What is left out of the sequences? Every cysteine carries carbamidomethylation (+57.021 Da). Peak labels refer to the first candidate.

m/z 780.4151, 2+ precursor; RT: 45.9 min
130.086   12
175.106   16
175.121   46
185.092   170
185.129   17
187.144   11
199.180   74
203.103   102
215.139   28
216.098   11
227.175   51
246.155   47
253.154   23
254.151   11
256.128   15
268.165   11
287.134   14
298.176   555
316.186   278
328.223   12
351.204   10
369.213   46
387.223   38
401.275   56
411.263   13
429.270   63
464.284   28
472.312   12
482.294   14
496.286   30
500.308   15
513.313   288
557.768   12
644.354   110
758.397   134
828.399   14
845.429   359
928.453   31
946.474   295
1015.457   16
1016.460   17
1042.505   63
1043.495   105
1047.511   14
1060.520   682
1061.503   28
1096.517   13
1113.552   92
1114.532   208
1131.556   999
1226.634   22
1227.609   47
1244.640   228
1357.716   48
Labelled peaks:
ion	m/z
y_1 +R	175.121
y_2 +A	246.155
y_5 +PVA	513.313
y_6 +M	644.354
y_7 +N	758.397
y_8 +S	845.429
y_9 +T	946.474
y_10 +N	1060.520
y_11 +A	1131.556
y_12 +I	1244.640
y_13 +L	1357.716
b_2 +TT	203.103
b_3 +L	316.186
b_4 +I	429.270
b_5 +A	500.308
b_10	1047.511
y_5-NH3	496.286
y_8-NH3	828.399
y_10-H2O	1042.505
y_10-NH3	1043.495
y_11-H2O	1113.552
y_11-NH3	1114.532
y_11-NH3++	557.768
y_12-H2O	1226.634
y_12-NH3	1227.609
b_2-H2O	185.092
b_3-H2O	298.176
b_4-H2O	411.263
b_5-H2O	482.294
a_2	175.106
a_4	401.275
a_5	472.312
internal IA	185.129
internal TL-CO	187.144
internal LI-CO	199.180
internal TL	215.139
internal NT	216.098
internal LI	227.175
internal PVA	268.165
internal ANT	287.134
internal TLI	328.223
Call: TTLIANTSNMPVAAR (very strong)
Molecular formula: C65H114N20O22S
Calculated mass: 1558.8137 Da
Bonds covered: 11 of 14
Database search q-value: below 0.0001
Protein: V-type proton ATPase catalytic subunit A (SMACR_07533, A0A8S8ZUJ3)
Location: 528-542
Protein's organism: Sordaria macrospora

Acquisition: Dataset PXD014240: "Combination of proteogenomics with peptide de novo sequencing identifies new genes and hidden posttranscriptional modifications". Sampled organism(s): Sordaria macrospora. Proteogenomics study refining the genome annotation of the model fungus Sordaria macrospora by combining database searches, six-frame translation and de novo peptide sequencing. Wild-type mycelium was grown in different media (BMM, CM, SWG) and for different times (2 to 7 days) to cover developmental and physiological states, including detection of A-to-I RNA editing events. The digestion used trypsin.